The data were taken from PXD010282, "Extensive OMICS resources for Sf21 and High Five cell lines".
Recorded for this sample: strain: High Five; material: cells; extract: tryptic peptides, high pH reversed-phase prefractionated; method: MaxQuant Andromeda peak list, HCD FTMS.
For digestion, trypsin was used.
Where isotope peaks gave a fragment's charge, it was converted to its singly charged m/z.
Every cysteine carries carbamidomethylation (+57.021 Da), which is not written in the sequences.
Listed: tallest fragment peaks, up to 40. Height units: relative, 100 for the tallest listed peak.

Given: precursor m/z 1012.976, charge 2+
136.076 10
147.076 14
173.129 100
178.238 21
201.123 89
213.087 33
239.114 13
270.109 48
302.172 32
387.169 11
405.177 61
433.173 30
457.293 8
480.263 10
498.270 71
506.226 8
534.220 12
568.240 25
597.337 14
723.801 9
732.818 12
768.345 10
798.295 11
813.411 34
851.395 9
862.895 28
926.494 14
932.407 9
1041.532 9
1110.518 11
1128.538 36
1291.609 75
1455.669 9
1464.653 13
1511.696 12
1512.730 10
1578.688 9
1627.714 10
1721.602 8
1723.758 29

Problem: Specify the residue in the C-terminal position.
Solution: Glutamine, i.e. Q.

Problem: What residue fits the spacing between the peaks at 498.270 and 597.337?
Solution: It works out to 99.067, which fits valine (V) (residue mass 99.068).

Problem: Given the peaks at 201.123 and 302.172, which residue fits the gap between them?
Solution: The spacing comes out at 101.049. That corresponds to threonine (T), residue mass 101.048.

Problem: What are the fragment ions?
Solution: 136.076 is Imm-Y, 147.076 is y1, 173.129 is a2, 201.123 is b2, 213.087 is internal PD, 239.114 is internal HT, 270.109 is internal PDG, 302.172 is b3, 433.173 is internal PDGY, 480.263 is y4-H2O, 498.270 is y4, 597.337 is y5, 813.411 is y7, 926.494 is y8, 1041.532 is y9, 1128.538 is y10, 1291.609 is y11, 1511.696 is y13, 1723.758 is y15

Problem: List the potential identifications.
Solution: {"TVTPDGYYSDLSEVHTLQ": 0.99}

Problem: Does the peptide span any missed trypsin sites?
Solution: None were missed.